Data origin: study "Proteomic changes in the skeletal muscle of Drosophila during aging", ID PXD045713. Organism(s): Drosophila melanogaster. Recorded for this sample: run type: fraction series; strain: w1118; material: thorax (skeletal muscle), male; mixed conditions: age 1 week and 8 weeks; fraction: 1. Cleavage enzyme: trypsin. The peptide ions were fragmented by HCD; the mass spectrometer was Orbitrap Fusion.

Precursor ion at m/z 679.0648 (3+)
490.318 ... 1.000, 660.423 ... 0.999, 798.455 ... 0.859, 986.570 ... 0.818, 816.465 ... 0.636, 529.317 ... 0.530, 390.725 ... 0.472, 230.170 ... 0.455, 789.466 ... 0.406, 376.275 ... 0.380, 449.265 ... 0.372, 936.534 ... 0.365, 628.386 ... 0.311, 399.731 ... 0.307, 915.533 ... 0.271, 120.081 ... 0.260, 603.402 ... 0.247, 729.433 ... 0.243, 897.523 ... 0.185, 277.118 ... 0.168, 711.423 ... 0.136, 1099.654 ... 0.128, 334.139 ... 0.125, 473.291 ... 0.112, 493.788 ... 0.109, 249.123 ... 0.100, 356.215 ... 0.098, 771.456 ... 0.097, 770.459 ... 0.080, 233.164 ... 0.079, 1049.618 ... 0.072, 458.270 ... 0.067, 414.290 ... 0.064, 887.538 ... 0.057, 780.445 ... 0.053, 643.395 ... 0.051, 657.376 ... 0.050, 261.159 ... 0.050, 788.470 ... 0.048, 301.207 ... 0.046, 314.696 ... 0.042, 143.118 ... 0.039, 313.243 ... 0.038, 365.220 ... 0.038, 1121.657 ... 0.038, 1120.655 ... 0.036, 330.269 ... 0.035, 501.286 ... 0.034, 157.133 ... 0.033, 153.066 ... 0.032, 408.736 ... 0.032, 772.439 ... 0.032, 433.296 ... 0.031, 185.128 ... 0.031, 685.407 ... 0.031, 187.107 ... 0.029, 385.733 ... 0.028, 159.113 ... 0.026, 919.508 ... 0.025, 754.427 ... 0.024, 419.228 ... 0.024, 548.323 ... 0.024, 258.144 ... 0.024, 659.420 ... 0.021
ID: (tmt)-ALDVTSVAIFEGINK(tmt)
Confidence in the match: firm, 99%
Molecular formula: C87[13C]8H157N19[15N]2O27 | Theoretical neutral mass: 2034.1767 Da | Precursor error: -2.0 ppm | Matched intensity: 82% | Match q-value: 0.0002
Peak labels: 376.28 -> y1 +K(tmt); 490.32 -> y2 +N; 603.40 -> y3 +I; 660.42 -> y4 +G; 789.47 -> y5 +E; 936.53 -> y6 +F; 1049.62 -> y7 +I; 1120.66 -> y8 +A; 301.21 -> b1 +(tmt)-A; 414.29 -> b2 +L; 529.32 -> b3 +D; 628.39 -> b4 +V; 729.43 -> b5 +T; 816.47 -> b6 +S; 915.53 -> b7 +V; 986.57 -> b8 +A; 1099.65 -> b9 +I; 473.29 -> y2-NH3; 643.40 -> y4-NH3; 771.46 -> y5-H2O; 772.44 -> y5-NH3; 919.51 -> y6-NH3; 711.42 -> b5-H2O; 798.46 -> b6-H2O; 897.52 -> b7-H2O; 788.47 -> a6; 887.54 -> a7; 157.13 -> internal AI-CO; 159.11 -> internal SV-CO; 185.13 -> internal AI; 187.11 -> internal SV; 233.16 -> internal IF-CO; 249.12 -> internal FE-CO; 258.14 -> internal SVA; 261.16 -> internal IF; 277.12 -> internal FE; 334.14 -> internal FEG; 120.08 -> imm F; 230.17 -> tag ion; 1121.66 -> y8 iso1